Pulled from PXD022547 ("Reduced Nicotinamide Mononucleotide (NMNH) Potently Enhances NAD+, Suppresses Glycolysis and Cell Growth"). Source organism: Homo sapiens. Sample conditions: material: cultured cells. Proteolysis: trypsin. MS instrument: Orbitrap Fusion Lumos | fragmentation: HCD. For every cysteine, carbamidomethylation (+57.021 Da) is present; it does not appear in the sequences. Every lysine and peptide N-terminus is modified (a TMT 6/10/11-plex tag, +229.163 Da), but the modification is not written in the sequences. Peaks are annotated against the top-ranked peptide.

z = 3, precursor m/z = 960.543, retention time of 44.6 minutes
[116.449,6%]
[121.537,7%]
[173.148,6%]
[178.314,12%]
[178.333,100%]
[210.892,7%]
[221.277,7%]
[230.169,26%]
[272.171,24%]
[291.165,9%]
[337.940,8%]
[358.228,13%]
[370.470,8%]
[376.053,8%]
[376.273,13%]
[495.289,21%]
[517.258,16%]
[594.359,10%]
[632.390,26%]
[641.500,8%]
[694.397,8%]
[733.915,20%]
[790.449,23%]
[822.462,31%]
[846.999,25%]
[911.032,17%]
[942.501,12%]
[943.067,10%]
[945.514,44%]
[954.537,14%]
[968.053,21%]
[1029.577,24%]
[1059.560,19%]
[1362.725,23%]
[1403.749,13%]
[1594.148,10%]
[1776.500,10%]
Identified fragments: 230.169 whole tag | 358.228 b1 | 376.273 y1 | 495.289 b2 | 594.359 b3 | 632.390 y3 | 733.915 b9^2 | 790.449 b10^2 | 822.462 b5 | 846.999 b11^2 | 911.032 b12^2 | 945.514 y6 | 954.537 parent-H2O^3 | 968.053 b13^2 | 1029.577 y14^2 | 1059.560 y7
Peptide candidates:
* QHVIDGEKTIIQNPTDQQK 99%
Mods: only the fixed ones; Molecular formula: C117[13C]12H214N31[15N]3O39; Calculated monoisotopic mass: 2878.6121 Da; Explained intensity: 53%; Cleavages seen: 11 of 18; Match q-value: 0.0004; Protein match: Proliferation-associated protein 2G4 (PA2G4, Q9UQ80); Position in protein: 192-210; Taxon: Homo sapiens; Residues the ladder does not order: I4-D5, G6-T9, P14-D16